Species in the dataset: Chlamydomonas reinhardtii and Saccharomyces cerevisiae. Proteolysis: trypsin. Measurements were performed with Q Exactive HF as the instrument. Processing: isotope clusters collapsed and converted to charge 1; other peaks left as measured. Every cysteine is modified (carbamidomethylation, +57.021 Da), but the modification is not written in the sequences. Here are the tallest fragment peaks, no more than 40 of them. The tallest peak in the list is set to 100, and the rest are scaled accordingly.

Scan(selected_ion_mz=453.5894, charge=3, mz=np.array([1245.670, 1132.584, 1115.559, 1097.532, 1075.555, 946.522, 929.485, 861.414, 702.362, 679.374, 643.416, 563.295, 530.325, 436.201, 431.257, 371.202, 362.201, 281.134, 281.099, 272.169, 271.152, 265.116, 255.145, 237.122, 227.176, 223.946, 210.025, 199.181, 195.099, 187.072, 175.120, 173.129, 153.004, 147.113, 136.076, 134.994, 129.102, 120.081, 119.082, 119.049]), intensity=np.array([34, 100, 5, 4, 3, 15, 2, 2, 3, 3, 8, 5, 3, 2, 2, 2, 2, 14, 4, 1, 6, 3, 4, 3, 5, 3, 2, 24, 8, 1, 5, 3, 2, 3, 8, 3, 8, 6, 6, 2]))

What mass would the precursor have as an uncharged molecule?
Take the m/z, subtract 1.00728, multiply what remains by 3, and you get 1357.746 Da.

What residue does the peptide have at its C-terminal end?
Arginine (R)

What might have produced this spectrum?
- LLGEGGLRGYAPR | very strong

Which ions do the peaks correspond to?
[(136.076, "imm. Y"), (175.120, "y1"), (187.072, "int. GE"), (199.181, "a2"), (227.176, "b2"), (255.145, "y2-NH3"), (272.169, "y2"), (563.295, "y5"), (702.362, "y6-NH3"), (929.485, "y9-NH3"), (946.522, "y9"), (1075.555, "y10"), (1115.559, "y11-NH3"), (1132.584, "y11"), (1245.670, "y12")]

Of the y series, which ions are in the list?
y1, y2, y5, y9, y10, y11 and y12.

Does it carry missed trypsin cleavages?
Missed cleavages: 1; C-terminal to R8.